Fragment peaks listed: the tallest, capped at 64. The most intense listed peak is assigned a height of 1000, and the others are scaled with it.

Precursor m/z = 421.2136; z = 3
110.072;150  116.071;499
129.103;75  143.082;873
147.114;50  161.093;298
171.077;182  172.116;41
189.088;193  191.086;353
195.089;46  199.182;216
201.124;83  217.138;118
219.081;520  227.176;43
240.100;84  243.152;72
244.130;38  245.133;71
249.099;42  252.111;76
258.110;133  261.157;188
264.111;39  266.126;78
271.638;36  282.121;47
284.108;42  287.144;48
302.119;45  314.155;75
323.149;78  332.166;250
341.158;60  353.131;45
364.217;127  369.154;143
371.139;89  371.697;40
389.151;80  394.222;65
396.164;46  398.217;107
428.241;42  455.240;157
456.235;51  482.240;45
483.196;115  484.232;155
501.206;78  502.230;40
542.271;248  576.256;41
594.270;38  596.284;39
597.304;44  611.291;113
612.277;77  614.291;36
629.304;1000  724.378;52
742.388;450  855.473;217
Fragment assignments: 147.114 -> y1 +K; 261.157 -> y2 +N; 398.217 -> y3 +H; 455.240 -> y4 +G; 542.271 -> y5 +S; 271.638 -> y5++; 629.304 -> y6 +S; 742.388 -> y7 +I; 371.697 -> y7++; 855.473 -> y8 +L; 428.241 -> y8++; 189.088 -> b2 +ST; 129.103 -> y1-H2O; 244.130 -> y2-NH3; 611.291 -> y6-H2O; 612.277 -> y6-NH3; 724.378 -> y7-H2O; 171.077 -> b2-H2O; 258.110 -> b3-H2O; 389.151 -> b4-H2O; 161.093 -> a2; 191.086 -> internal SM-CO; 195.089 -> internal GH; 199.182 -> internal LI-CO; 201.124 -> internal IS; 217.138 -> internal ML-CO; 219.081 -> internal SM; 227.176 -> internal LI; 245.133 -> internal ML; 252.111 -> internal HN; 264.111 -> internal SGH-H2O; 282.121 -> internal SGH; 314.155 -> internal SML-H2O; 332.166 -> internal SML; 369.154 -> internal SSGH; 396.164 -> internal SGHN; 110.072 -> immonium H
Rank 1: STSMLISSGHNK
P(correct): 99%
Modifications: none; Chemical formula: C51H88N16O19S; Share of listed intensity explained: 67%; Bond coverage: 9 of 11; Protein match: DmX-like protein 1 (DMXL1, Q9Y485); Protein positions: 572-583; Observed mass: 1260.619 Da; Order not shown by the fragments: S1-T2, S3-M4

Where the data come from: Species of origin: Homo sapiens. Proteins were cut into peptides with trypsin. Spectra were acquired by HCD fragmentation.